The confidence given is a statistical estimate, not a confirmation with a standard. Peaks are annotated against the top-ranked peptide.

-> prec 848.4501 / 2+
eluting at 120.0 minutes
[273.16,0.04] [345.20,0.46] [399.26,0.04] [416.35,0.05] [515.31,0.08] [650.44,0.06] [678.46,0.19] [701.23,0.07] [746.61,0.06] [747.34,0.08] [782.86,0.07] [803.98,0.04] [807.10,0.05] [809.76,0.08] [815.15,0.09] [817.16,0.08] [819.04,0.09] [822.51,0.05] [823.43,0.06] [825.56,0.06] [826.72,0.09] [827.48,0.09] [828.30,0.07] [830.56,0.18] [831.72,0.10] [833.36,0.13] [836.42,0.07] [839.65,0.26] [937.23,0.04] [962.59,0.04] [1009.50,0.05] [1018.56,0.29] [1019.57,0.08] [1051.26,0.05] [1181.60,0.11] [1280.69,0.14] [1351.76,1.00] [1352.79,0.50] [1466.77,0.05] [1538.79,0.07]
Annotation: 345.20 b(1)+; 399.26 y(4)-NH3+; 416.35 y(4)+; 515.31 b(3)+; 650.44 a(4)+; 678.46 b(4)+; 747.34 a(5)+; 833.36 y(8)-NH3+; 839.65 prec-H2O++; 1009.50 b(7)+; 1018.56 y(10)+; 1019.57 y(10)+ M+1; 1181.60 y(11)+; 1280.69 b(10)+; 1351.76 y(13)+; 1352.79 y(13)+ M+1
Top candidate: [TMT6plex]-N[Deamidated]GLYPAYTGLPGSR
Match probability: 75%
Runners-up: something unlisted (confidence 25%)
Measured neutral mass: 1694.886 Da

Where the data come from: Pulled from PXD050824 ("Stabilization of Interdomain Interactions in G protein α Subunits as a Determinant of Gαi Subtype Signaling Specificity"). Species sampled: Homo sapiens. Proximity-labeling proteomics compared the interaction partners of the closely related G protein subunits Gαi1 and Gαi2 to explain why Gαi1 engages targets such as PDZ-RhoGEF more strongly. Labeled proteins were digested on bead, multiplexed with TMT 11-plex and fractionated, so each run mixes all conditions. Proteins were cut into peptides with trypsin. Mass spectrometer: Orbitrap Fusion. Fragmentation method: CID. The fragment scans are low resolution (about ±0.5 m/z).